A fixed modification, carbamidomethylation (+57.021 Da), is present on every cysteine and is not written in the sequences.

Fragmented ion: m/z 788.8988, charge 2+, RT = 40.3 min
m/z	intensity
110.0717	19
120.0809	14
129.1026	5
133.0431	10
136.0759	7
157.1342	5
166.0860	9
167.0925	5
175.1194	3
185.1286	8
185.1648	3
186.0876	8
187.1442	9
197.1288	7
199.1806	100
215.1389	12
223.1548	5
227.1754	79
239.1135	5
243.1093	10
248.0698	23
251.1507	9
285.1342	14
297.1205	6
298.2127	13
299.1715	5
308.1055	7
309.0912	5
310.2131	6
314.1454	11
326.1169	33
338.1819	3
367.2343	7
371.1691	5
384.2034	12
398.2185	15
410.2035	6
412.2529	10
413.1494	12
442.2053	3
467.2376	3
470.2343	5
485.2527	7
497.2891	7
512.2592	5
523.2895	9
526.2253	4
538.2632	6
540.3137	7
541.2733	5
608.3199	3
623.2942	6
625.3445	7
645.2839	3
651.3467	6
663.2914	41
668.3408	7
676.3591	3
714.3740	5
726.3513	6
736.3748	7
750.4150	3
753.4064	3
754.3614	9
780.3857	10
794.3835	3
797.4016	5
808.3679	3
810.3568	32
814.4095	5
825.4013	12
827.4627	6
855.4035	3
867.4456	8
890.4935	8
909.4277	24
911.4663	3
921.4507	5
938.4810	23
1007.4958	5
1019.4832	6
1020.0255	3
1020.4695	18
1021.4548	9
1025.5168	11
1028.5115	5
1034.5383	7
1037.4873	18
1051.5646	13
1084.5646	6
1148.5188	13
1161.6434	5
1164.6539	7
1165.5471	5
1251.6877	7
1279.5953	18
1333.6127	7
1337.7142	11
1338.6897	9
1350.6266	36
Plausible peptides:
#1 LLANQQVFHISCF | 99%
Modifications: only the fixed ones | Explained intensity: 70% | Source protein: LIM domain and actin-binding protein 1 (LIMA1, Q9UHB6) | Position in protein: 403-415 | Organism: Homo sapiens | Observed mass: 1575.783 Da | Stretches of unproven order: none
Interpreted peaks: 166.0860 [y1] | 326.1169 [y2] | 413.1494 [y3] | 663.2914 [y5] | 810.3568 [y6] | 909.4277 [y7] | 1037.4873 [y8] | 1165.5471 [y9] | 1279.5953 [y10] | 1350.6266 [y11] | 227.1754 [b2] | 298.2127 [b3] | 412.2529 [b4] | 540.3137 [b5] | 1051.5646 [b9] | 1164.6539 [b10] | 1251.6877 [b11] | 308.1055 [y2-H2O] | 645.2839 [y5-H2O] | 1019.4832 [y8-H2O] | 1020.4695 [y8-NH3] | 1148.5188 [y9-NH3] | 523.2895 [b5-NH3] | 651.3467 [b6-NH3] | 750.4150 [b7-NH3] | 1034.5383 [b9-NH3] | 199.1806 [a2] | 780.3857 [parent-NH3++] | 157.1342 [int(LA-CO)] | 185.1286 [int(LA)] | 186.0876 [int(AN)] | 223.1548 [int(HI-CO)] | 243.1093 [int(NQ)] | 248.0698 [int(SC)] | 251.1507 [int(HI)] | 285.1342 [int(FH)] | 299.1715 [int(LAN)] | 314.1454 [int(ANQ)] | 338.1819 [int(HIS)] | 371.1691 [int(NQQ)] | 384.2034 [int(VFH)] | 398.2185 [int(FHI)] | 442.2053 [int(ANQQ)] | 470.2343 [int(NQQV)] | 485.2527 [int(FHIS)] | 497.2891 [int(VFHI)] | 512.2592 [int(QVFH)] | 110.0717 [imm H] | 120.0809 [imm F] | 133.0431 [imm C(cam)]

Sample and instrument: Origin (species): Homo sapiens. Experimental condition: run type: fraction series; strain: MHCC97H; material: cells; health: hepatocellular carcinoma; method: Q Exactive, data-dependent LC-MS/MS; fraction: fraction 16. Fragmentation: HCD.